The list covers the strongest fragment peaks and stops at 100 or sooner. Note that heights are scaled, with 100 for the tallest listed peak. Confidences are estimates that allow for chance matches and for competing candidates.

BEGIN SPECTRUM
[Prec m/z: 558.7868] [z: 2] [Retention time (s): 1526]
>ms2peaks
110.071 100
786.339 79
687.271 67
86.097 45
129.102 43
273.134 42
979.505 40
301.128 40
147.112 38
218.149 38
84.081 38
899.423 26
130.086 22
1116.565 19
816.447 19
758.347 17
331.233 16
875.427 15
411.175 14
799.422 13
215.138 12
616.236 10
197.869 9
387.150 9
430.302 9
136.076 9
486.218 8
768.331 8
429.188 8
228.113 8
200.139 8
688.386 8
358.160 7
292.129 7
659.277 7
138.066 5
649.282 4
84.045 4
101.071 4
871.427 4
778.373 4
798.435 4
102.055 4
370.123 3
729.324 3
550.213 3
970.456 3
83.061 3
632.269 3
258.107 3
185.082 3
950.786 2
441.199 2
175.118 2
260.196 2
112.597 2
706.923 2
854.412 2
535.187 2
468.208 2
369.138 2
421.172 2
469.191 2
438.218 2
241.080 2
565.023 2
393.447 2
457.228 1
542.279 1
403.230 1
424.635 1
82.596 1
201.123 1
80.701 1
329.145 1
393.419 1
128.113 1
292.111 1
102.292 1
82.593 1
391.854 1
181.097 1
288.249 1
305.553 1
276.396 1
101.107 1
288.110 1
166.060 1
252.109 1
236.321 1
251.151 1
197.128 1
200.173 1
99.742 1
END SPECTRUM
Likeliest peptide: HYQEEVLAK
Certainty: confident, 99%
Close rivals: none
Molecular formula: C50H77N13O16
Monoisotopic mass: 1115.5611 Da
Precursor error: -1.9 ppm
Share of listed intensity explained: 86%
Cleavages seen: 7 of 8
From protein: Crp-related (G4V7B6)
Organism: Schistosoma mansoni
Order taken from the database: none
Assignments: 147.112 is y1+ | 218.149 is y2+ | 331.233 is y3+ | 430.302 is y4+ | 688.386 is y6+ | 816.447 is y7+ | 979.505 is y8+ | 301.128 is b2+ | 429.188 is b3+ | 687.271 is b5+ | 786.339 is b6+ | 899.423 is b7+ | 970.456 is b8+ | 129.102 is y1-H2O+ | 130.086 is y1-NH3+ | 200.139 is y2-H2O+ | 201.123 is y2-NH3+ | 798.435 is y7-H2O+ | 799.422 is y7-NH3+ | 411.175 is b3-H2O+ | 768.331 is b6-H2O+ | 273.134 is a2+ | 659.277 is a5+ | 758.347 is a6+ | 871.427 is a7+ | 1116.565 is precursor+ | 258.107 is internal QE | 292.129 is internal YQ | 358.160 is internal EEV | 369.138 is internal QEE-H2O | 387.150 is internal QEE | 421.172 is internal YQE | 486.218 is internal QEEV | 550.213 is internal YQEE | 84.045 is E-H2O immonium | 84.081 is K-NH3 immonium | 86.097 is L/I immonium | 101.071 is Q immonium | 101.107 is K immonium | 102.055 is E immonium | 110.071 is H immonium | 136.076 is Y immonium

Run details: Organism: Schistosoma mansoni. Recorded for this sample: material: esophageal fragment of adult worm; time: adult, 45 days after mouse infection. enzyme=trypsin. The spectra were recorded on Q Exactive HF.